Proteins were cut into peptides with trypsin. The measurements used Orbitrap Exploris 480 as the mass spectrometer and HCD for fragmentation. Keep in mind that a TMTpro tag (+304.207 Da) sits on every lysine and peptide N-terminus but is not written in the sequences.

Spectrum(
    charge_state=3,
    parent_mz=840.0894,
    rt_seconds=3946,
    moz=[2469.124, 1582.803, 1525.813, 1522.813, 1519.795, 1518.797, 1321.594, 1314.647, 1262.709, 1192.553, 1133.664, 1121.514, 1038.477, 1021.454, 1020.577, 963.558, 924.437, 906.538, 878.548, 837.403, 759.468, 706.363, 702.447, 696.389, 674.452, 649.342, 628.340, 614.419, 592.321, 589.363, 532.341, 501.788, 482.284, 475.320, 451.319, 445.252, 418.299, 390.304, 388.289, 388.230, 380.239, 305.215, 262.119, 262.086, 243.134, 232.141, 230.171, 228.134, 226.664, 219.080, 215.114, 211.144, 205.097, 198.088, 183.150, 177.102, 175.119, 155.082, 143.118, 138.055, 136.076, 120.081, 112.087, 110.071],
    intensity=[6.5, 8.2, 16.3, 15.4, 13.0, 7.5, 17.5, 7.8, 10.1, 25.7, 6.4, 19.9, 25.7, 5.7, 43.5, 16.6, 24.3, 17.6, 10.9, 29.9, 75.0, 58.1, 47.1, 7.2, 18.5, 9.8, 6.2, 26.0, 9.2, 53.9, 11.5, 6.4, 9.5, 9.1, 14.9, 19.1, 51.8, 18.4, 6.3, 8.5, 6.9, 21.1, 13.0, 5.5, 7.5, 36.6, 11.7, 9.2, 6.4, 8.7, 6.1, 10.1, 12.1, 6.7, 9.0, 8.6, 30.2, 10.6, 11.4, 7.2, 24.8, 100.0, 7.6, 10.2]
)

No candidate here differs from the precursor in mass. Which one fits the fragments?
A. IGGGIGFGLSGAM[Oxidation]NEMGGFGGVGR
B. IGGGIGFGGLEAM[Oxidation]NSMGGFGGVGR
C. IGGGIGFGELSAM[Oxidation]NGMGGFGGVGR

Best fit: B
Matched b and y ions: 16 for A, 21 for B and 16 for C.

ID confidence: very strong
What each peak is: y1 = 175.119 | y2 = 232.141 | y4 = 388.230 | y5 = 445.252 | y6 = 592.321 | y7 = 649.342 | y8 = 706.363 | y9 = 837.403 | y10 = 924.437 | y11 = 1038.477 | b1 = 418.299 | b2 = 475.320 | b3 = 532.341 | b4 = 589.363 | b5 = 702.447 | b6 = 759.468 | b7 = 906.538 | b8 = 963.558 | b9 = 1020.577 | b10 = 1133.664 | b11 = 1262.709 | y2-NH3 = 215.114 | y11-NH3 = 1021.454 | y12-CH4SO = 1121.514 | y13-CH4SO = 1192.553 | y14-CH4SO = 1321.594 | a1 = 390.304 | a5 = 674.452 | a7 = 878.548 | int. GF-CO = 177.102 | int. GF = 205.097 | int. AM[Oxidation] = 219.080 | int. GGI = 228.134 | int. LE = 243.134 | int. M[Oxidation]N = 262.086 | int. GFG = 262.119 | imm. R-NH3 = 112.087 | imm. F = 120.081 | cleaved tag = 305.215